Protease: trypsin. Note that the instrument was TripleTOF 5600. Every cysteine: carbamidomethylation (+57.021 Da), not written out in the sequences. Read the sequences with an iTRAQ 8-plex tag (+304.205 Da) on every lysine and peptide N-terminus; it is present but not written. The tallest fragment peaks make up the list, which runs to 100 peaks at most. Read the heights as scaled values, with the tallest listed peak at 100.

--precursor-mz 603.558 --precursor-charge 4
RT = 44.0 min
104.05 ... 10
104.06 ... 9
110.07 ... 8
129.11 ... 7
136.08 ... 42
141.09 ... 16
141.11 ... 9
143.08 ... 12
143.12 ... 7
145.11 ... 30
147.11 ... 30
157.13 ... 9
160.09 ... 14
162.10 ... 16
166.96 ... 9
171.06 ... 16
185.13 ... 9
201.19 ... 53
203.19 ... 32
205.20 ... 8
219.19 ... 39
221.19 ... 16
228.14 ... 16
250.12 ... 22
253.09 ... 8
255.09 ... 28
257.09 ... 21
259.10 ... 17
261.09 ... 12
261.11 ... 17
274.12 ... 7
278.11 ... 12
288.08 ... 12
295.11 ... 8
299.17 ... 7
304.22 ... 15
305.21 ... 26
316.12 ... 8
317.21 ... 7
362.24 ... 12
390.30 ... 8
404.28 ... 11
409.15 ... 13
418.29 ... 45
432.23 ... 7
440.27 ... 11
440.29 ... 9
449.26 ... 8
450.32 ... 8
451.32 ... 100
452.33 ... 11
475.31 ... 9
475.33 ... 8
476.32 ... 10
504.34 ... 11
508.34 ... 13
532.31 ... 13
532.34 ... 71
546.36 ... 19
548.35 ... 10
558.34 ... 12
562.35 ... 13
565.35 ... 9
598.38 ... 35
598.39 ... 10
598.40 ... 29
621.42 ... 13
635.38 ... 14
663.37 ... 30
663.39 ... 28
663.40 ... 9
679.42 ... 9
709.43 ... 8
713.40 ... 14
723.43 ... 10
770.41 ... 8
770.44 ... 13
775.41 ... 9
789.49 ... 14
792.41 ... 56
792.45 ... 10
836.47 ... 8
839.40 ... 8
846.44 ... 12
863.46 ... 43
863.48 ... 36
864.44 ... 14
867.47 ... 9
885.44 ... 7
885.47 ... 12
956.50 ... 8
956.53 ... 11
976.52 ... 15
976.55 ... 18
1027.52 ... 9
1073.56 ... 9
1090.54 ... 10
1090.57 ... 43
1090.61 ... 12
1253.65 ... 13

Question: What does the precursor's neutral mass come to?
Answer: 2410.203 Da. Working: subtract the proton mass 1.00728 from the m/z, then multiply by 4.

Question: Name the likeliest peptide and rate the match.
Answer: LNMEAINYMAADGDFK
Probability correct: 99%

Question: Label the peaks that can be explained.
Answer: 451.32 [y1] | 532.34 [b2] | 792.41 [b4] | 418.29 [b1] | 1090.57 [b7] | 863.46 [b5] | 136.08 [imm Y] | 663.39 [b3] | 305.21 [tag ion] | 976.55 [b6] | 635.38 [a3] | 713.40 [y3] | 409.15 [int. NYM] | 1253.65 [b8] | 770.44 [y4] | 288.08 [int. DGD] | 885.47 [y5] | 846.44 [b5-NH3] | 504.34 [a2] | 104.05 [imm M] | 598.39 [y2] | 775.41 [b4-NH3] | 1027.52 [y7] | 1073.56 [b7-NH3] | 867.47 [y5-H2O] | 390.30 [a1] | 956.50 [y6] | 299.17 [int. AIN]

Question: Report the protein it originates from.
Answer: Galectin-1 (Lgals1, P16045), residues 113 to 128.

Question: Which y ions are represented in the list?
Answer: y1, y2, y3, y4, y5, y6 and y7.

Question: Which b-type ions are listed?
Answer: b1, b2, b3, b4, b5, b6, b7 and b8.

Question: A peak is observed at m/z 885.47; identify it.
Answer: m/z 885.47 is assigned as y5, that is, the last 5 residues (DGDFK), charge 1+.